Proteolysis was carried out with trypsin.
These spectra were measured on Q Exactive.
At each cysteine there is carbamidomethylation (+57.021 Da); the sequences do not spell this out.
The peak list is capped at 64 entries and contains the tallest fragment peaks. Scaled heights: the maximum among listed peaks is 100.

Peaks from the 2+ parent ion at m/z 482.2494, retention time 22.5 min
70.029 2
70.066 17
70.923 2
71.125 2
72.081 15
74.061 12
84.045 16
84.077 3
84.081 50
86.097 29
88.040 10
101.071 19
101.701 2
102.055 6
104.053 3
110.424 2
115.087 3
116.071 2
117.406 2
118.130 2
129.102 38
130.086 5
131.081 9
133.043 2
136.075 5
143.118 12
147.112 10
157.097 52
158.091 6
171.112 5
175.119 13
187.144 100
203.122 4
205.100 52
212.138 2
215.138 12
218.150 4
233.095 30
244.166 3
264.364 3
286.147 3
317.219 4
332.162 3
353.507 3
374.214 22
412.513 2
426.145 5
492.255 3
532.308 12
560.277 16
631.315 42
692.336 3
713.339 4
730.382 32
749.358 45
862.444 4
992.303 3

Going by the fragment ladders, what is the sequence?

The 2+ precursor at m/z 482.2494 corresponds to a neutral mass of 962.484 Da.

We read the y series from the C-terminus, starting from water plus a proton (19.018):
y1 147.112: +128.094 = K
y2 218.150: +71.038 = A
y3 317.219: +99.069 = V
y? 532.308: +215.089 = a gap that may be N + T, or Q + S (this step gives no order)
y? 692.336: +160.028 = C(+57.02)
y? 749.358: +57.022 = G
y? 862.444: +113.086 = L/I
Last y -> MH+ (whole peptide): 101.05 = T

These steps get as far as TLGC{215.089}VAK, leaving the gaps open. Read L as L or I.

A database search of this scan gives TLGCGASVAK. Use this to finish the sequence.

Gap 215.089 -> GAS (215.091)
The peptide's calculated mass is 962.486 Da.

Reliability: 99%
What each peak is:
mz,ion
72.081,Imm-V
74.061,a1
84.081,Imm-K-17
86.097,Imm-L/I
129.102,y1-18
130.086,y1-17
133.043,Imm-C(cam)
147.112,y1
187.144,a2
215.138,b2
218.150,y2
244.166,a3
317.219,y3
532.308,y6
692.336,y7
749.358,y8
862.444,y9